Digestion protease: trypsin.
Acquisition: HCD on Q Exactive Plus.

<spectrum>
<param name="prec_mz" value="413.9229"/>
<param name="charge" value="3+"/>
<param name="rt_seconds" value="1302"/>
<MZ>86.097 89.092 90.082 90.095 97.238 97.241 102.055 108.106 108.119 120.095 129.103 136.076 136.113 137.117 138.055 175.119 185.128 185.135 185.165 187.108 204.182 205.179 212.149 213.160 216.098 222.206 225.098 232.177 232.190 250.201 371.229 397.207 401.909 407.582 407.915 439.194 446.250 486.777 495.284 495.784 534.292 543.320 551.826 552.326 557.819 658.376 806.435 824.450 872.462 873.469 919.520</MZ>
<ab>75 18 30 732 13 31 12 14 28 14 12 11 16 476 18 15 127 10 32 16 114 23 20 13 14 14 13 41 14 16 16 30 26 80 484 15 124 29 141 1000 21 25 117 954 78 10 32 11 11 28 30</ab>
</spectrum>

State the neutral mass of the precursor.
1238.747 Da, calculated as (m/z − 1.00728) × 3.

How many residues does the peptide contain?
10 residues.

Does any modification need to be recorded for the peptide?
Modified: yes (a heavy SILAC label on K1, a heavy SILAC label on R7 and a heavy SILAC label on R10).

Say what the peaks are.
[(185.128, "y1 +R[Label:13C(6)15N(4)]"), (397.207, "y3 +PD"), (446.250, "y7++"), (495.784, "y8++ +V"), (552.326, "y9++ +I"), (250.201, "b2 +K[Label:13C(6)15N(2)]I"), (486.777, "y8-H2O++"), (543.320, "y9-H2O++"), (232.190, "b2-H2O"), (222.206, "a2"), (407.915, "precursor-H2O+++"), (185.165, "internal-IV-CO"), (187.108, "internal-VS"), (213.160, "internal-IV"), (216.098, "internal-SQ"), (86.097, "imm(L/I)")]

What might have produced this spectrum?
K[Label:13C(6)15N(2)]IVSQIR[Label:13C(6)15N(4)]PDR[Label:13C(6)15N(4)] (0.98)

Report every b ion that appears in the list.
b2.

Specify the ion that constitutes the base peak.
m/z 495.784 is due to y8++, that is, the last 8 residues (VSQIRPDR), charge 2+.